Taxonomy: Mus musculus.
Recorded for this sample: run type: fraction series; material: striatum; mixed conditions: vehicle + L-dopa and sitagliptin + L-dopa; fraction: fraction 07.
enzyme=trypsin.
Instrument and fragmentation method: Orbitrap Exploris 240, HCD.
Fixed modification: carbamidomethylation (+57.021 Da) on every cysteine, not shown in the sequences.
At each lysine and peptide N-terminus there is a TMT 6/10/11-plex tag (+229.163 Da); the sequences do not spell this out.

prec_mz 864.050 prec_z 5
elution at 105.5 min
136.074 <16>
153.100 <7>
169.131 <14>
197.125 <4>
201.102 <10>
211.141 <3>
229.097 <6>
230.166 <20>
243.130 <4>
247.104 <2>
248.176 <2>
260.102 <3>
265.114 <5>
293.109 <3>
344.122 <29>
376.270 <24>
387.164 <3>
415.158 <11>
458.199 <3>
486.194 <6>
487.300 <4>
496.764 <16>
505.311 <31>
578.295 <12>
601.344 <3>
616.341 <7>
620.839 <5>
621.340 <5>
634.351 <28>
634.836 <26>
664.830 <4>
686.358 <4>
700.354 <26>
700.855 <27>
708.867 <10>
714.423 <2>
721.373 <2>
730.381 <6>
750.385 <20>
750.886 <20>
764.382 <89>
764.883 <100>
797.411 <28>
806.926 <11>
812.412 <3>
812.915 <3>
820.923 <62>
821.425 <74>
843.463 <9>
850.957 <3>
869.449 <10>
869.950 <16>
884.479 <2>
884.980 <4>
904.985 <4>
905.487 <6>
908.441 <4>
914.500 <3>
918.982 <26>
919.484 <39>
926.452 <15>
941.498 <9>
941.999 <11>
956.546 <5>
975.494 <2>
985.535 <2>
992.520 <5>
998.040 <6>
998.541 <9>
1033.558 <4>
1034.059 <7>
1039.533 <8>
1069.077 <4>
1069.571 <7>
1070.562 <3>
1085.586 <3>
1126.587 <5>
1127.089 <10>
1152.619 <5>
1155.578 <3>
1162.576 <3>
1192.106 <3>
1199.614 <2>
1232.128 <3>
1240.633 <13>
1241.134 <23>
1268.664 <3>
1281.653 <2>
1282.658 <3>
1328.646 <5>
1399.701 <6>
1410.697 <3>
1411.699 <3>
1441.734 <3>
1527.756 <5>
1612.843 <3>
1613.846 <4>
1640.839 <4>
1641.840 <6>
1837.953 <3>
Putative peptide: YTQRVDYIMQLPVPMDAALNKEELLEYEEK
Estimated confidence: confident, 99%
Close rivals: none found
Modified residues: only the fixed ones
Share of listed intensity explained: 87%
Protein match: Ubiquitin carboxyl-terminal hydrolase 5 (Usp5, P56399)
Location: 479-508
Neutral mass: 4315.214 Da
Order taken from the database: Y1-D6
Peak assignments:
136.074  immonium Y
169.131  internal PV-CO
197.125  internal PV
201.102  internal PM-CO
211.141  internal LP
229.097  internal PM
230.166  tag ion
243.130  internal EL
260.102  internal MQ
265.114  internal EY-CO
293.109  internal EY
344.122  internal PMD
376.270  y1+
415.158  internal PMDA
486.194  internal PMDAA
487.300  y2-H2O+
496.764  b6++
505.311  y2+
578.295  b7++
601.344  internal NKE
616.341  y3-H2O+
634.351  y3+
634.836  b8++
700.354  b9++
700.855  b9++ iso1
714.423  internal LNKE
730.381  internal NKEE
764.382  b10++
764.883  b10++ iso1
797.411  y4+
812.412  b11-NH3++
812.915  b11-NH3++ iso1
820.923  b11++
821.425  b11++ iso1
869.449  b12++
869.950  b12++ iso1
884.479  y10++
884.980  y10++ iso1
908.441  y5-H2O+
918.982  b13++
919.484  b13++ iso1
926.452  y5+
941.498  y11++
941.999  y11++ iso1
975.494  b6-NH3+
992.520  b6+
998.040  y12++
998.541  y12++ iso1
1033.558  y13++
1034.059  y13++ iso1
1039.533  y6+
1069.077  y14++
1069.571  y14++ iso1
1126.587  y15++
1127.089  y15++ iso1
1152.619  y7+
1155.578  b7+
1192.106  y16++
1232.128  y17-NH3++
1240.633  y17++
1241.134  y17++ iso1
1268.664  b8+
1281.653  y8+
1282.658  y8+ iso1
1399.701  b9+
1410.697  y9+
1411.699  y9+ iso1
1527.756  b10+
1612.843  a11+
1613.846  a11+ iso1
1640.839  b11+
1641.840  b11+ iso1